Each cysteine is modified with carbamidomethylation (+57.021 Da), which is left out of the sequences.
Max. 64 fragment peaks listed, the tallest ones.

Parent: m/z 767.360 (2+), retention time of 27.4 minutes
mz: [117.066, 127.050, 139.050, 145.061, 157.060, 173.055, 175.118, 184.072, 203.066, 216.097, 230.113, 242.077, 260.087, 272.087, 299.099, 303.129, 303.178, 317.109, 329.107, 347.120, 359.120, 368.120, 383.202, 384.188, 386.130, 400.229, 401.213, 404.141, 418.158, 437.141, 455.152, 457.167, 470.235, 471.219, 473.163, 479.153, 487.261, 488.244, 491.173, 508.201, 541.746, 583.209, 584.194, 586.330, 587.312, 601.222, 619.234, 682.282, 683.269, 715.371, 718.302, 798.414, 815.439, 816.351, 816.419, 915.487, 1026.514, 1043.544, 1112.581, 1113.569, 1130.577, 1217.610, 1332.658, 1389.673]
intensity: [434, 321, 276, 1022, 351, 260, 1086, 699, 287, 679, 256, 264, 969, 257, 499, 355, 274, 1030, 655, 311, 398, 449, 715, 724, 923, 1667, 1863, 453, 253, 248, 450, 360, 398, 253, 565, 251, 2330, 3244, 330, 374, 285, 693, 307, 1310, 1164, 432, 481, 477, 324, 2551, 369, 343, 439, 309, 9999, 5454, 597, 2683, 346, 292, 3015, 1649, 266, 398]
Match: GSGDSSQVTQ(deam)VSPQR (confidence 70%) or GSGDSSQVTQVSPQ(deam)R (confidence 25%)
Protein match: Integrin beta-3 (ITGB3, P05106) | Neutral mass: 1532.705 Da
Peak assignments (best match):
| m/z | ion |
|---|---|
| 816.419 | y7 |
| 915.487 | y8 |
| 1130.577 | y10 |
| 1043.544 | y9 |
| 715.371 | y6 |
| 487.261 | y4 |
| 400.229 | y3 |
| 1217.610 | y11 |
| 586.330 | y5 |
| 175.118 | y1 |
| 317.109 | b4 |
| 145.061 | b2 |
| 260.087 | internal SGD |
| 386.130 | b5-18 |
| 383.202 | y3-17 |
| 184.072 | b3-18 |
| 216.097 | internal SQ |
| 1026.514 | y9-17 |
| 473.163 | b6-18 |
| 299.099 | b4-18 |
| 619.234 | b7 |
| 404.141 | b5 |
| 117.066 | a2 |
| 601.222 | b7-18 |
| 470.235 | y4-17 |
| 1389.673 | y13 |
| 718.302 | b8 |
| 303.129 | internal SSQ |
| 798.414 | y7-18 |
| 491.173 | b6 |
| 127.050 | b2-18 |
| 347.120 | internal SGDS |
| 203.066 | internal DS |
| 303.178 | y2 |
| 242.077 | internal SGD-18 |
| 173.055 | internal GD |
| 418.158 | internal DSSQ |

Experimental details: The analysed material came from Homo sapiens. Peptides were produced with trypsin as the protease. Fragmentation type: HCD.